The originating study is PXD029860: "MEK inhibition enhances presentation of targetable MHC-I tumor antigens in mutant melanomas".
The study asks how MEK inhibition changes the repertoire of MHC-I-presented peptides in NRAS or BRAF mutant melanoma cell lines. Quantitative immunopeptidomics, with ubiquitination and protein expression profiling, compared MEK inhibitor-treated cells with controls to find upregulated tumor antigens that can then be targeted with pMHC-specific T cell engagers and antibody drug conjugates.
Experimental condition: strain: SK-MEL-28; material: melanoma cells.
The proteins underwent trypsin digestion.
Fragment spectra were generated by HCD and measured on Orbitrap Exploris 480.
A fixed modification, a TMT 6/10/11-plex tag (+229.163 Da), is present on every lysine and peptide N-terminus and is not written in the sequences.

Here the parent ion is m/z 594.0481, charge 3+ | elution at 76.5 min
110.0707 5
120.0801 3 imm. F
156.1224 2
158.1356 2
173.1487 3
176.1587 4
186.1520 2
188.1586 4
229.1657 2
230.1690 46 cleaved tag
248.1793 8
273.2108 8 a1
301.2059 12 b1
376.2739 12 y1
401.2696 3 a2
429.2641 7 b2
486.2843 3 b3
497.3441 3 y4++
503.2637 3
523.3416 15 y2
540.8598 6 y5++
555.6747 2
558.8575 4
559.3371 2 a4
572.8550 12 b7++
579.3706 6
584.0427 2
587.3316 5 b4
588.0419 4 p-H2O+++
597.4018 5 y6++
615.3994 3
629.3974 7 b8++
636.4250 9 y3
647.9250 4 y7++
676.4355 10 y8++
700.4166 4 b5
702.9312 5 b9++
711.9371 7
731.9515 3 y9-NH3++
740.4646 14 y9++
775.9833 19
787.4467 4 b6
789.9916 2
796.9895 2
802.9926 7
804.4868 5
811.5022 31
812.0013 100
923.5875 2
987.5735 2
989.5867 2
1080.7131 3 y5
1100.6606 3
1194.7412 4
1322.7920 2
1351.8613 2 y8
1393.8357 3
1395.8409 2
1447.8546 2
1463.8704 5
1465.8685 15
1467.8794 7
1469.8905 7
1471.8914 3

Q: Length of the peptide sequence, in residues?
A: Residues: 10.

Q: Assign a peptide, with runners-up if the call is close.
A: AQGTLSKIFK
Est. probability: 99%

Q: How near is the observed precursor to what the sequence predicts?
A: Using the theoretical m/z of 594.0482, one obtains an error of -0.1 ppm.

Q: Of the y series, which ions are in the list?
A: y1, y2, y3, y4, y5, y6, y7, y8 and y9.

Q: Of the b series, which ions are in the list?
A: b1, b2, b3, b4, b5, b6, b7, b8 and b9.

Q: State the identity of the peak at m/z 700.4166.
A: mz=700.4166; ion=b5; description=the first 5 residues (AQGTL), charge 1+